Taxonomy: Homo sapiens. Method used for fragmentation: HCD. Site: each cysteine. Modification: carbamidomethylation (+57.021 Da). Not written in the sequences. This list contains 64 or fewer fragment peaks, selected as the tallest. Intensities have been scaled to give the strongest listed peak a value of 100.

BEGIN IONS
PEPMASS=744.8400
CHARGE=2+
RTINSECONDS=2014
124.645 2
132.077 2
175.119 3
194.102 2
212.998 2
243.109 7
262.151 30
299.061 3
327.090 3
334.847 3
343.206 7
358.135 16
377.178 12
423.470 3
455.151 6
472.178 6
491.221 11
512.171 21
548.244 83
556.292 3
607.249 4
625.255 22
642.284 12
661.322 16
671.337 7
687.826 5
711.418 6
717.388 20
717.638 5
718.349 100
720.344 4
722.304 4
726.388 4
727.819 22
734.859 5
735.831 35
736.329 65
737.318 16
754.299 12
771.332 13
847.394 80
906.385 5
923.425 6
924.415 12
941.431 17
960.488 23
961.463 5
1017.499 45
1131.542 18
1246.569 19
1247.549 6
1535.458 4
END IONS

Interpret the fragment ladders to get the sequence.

The 2+ precursor ion, m/z 744.8400, has neutral mass 1487.665 Da.

y ladder, read from the C-terminal end, beginning with water plus a proton (19.018):
y1 175.119: +156.101 = R
y2 262.151: +87.032 = S
y3 377.178: +115.027 = D
y4 491.221: +114.043 = N
y5 548.244: +57.023 = G
y6 661.322: +113.078 = L/I
y7 718.349: +57.027 = G
y8 847.394: +129.045 = E
y9 960.488: +113.094 = L/I
y10 1017.499: +57.011 = G
y11 1131.542: +114.043 = N
y12 1246.569: +115.027 = D
Step from the final y ion to the whole peptide (MH+): 242.10 = possibly N + Q

From a start of one proton (1.007), the b ions read from the N-terminal end:
b 243.109: +242.102 = possibly N + Q
b 358.135: +115.026 = D
b 472.178: +114.043 = N
b 642.284: +170.106 = possibly A + V, or G + L/I
b 771.332: +129.048 = E
b 941.431: +170.099 = possibly A + V, or G + L/I

Together the steps give (242.102 Da)DNGLEGLGNDSR, with each open stretch written as its mass. Mass does not tell L from I, so L stands for either.

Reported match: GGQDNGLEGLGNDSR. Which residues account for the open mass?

- GGQ: calculated 242.102, observed 242.102
Total: 1487.660 Da calculated, 1487.665 Da from the precursor.

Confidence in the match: confident, 99%
Assigned peaks: 718.349 [y7], 548.244 [y5], 847.394 [y8], 736.329 [prec-NH3^2+], 1017.499 [y10], 735.831 [prec-H2O^2+], 262.151 [y2], 960.488 [y9], 625.255 [b7-NH3], 512.171 [b6-NH3], 1246.569 [y12], 1131.542 [y11], 941.431 [b10], 661.322 [y6], 358.135 [b4], 771.332 [b8], 642.284 [b7], 924.415 [b10-NH3], 754.299 [b8-NH3], 377.178 [y3], 491.221 [y4], 243.109 [b3], 923.425 [b10-H2O], 472.178 [b5], 455.151 [b5-NH3], 687.826 [y13^2+], 175.119 [y1]